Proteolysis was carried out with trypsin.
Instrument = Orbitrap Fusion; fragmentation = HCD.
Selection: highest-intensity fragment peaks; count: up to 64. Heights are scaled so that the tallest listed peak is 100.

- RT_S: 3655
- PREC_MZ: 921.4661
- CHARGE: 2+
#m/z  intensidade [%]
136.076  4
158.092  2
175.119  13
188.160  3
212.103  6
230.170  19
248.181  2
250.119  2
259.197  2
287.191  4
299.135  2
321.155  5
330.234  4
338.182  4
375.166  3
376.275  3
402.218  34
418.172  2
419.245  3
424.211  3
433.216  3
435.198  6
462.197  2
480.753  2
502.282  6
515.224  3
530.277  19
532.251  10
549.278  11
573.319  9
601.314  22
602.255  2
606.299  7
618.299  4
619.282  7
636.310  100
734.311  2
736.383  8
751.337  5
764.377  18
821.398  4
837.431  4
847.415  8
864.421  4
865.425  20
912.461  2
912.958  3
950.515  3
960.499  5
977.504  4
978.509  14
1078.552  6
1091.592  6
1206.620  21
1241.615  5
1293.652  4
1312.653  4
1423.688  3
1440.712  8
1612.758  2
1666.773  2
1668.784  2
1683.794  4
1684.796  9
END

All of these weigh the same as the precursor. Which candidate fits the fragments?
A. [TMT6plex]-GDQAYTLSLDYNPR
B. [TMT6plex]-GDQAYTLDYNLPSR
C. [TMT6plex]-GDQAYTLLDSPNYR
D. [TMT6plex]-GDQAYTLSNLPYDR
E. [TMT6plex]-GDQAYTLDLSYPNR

C

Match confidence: very high, 99%
Peak identities:
* 175.119 = y(1) +R
* 338.182 = y(2) +Y
* 549.278 = y(4) +PN
* 636.310 = y(5) +S
* 751.337 = y(6) +D
* 864.421 = y(7) +L
* 977.504 = y(8) +L
* 1078.552 = y(9) +T
* 1241.615 = y(10) +Y
* 1312.653 = y(11) +A
* 1440.712 = y(12) +Q
* 287.191 = b(1) +[TMT6plex]-G
* 402.218 = b(2) +D
* 530.277 = b(3) +Q
* 601.314 = b(4) +A
* 764.377 = b(5) +Y
* 865.425 = b(6) +T
* 978.509 = b(7) +L
* 1091.592 = b(8) +L
* 1206.620 = b(9) +D
* 1293.652 = b(10) +S
* 158.092 = y(1)-NH3
* 321.155 = y(2)-NH3
* 435.198 = y(3)-NH3
* 532.251 = y(4)-NH3
* 618.299 = y(5)-H2O
* 619.282 = y(5)-NH3
* 734.311 = y(6)-NH3
* 1423.688 = y(12)-NH3
* 847.415 = b(6)-H2O
* 960.499 = b(7)-H2O
* 259.197 = a(1)
* 502.282 = a(3)
* 573.319 = a(4)
* 736.383 = a(5)
* 837.431 = a(6)
* 950.515 = a(7)
* 912.461 = parent-H2O++
* 912.958 = parent-NH3++
* 212.103 = internal-PN
* 299.135 = internal-SPN
* 375.166 = internal-PNY
* 462.197 = internal-SPNY
* 136.076 = imm Y
* 230.170 = intact tag